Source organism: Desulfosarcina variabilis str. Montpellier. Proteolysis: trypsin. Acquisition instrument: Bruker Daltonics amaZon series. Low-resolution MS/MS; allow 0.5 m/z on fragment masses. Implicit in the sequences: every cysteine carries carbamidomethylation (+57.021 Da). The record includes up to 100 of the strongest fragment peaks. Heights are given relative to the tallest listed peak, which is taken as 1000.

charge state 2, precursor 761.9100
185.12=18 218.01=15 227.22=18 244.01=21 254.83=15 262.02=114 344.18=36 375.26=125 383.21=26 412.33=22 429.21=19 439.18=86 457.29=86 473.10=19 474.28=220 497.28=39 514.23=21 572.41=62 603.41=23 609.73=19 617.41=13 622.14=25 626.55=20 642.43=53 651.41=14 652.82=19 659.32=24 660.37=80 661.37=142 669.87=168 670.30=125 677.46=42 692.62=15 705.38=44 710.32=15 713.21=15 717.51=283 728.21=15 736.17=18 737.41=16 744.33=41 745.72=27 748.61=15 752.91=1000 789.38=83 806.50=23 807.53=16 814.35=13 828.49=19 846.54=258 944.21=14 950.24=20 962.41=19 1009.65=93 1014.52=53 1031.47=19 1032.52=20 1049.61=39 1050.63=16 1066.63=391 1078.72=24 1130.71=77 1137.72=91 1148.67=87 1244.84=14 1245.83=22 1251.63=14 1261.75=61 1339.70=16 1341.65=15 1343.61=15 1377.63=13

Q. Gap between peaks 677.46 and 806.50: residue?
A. The observed gap, 129.04, agrees with the residue mass of glutamate (E), 129.04.

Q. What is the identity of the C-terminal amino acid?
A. That is lysine (K).

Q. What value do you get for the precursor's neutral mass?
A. From (m/z − 1.00728) × 2 we get 1521.805 Da.

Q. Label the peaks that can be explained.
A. y2 (262.02) | y3 (375.26) | y4 (474.28) | y7 (717.51) | y8 (846.54) | y9 (1009.65) | y10 (1066.63) | y11 (1137.72) | y12++ (626.55) | y13++ (669.87) | y14++ (705.38) | b5 (457.29) | b6 (514.23) | b7 (677.46) | b8 (806.50) | b12 (1148.67) | b13 (1261.75) | y6-H2O (642.43) | b5-H2O (439.18) | b6-NH3 (497.28) | b7-H2O (659.32) | b8-NH3 (789.38) | b12-H2O (1130.71) | y6 or b7-NH3 (660.37) | precursor-H2O++ (752.91)

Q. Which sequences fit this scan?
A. IASNAGYEGSVVIDK - 99%

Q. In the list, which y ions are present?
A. y2, y3, y4, y7, y8, y9, y10, y11, y12, y13 and y14.

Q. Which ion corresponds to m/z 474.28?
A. m/z: 474.28 | Ion: y4 | Description: the last 4 residues (VIDK), charge 1+

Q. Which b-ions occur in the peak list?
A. b5, b6, b7, b8, b12 and b13.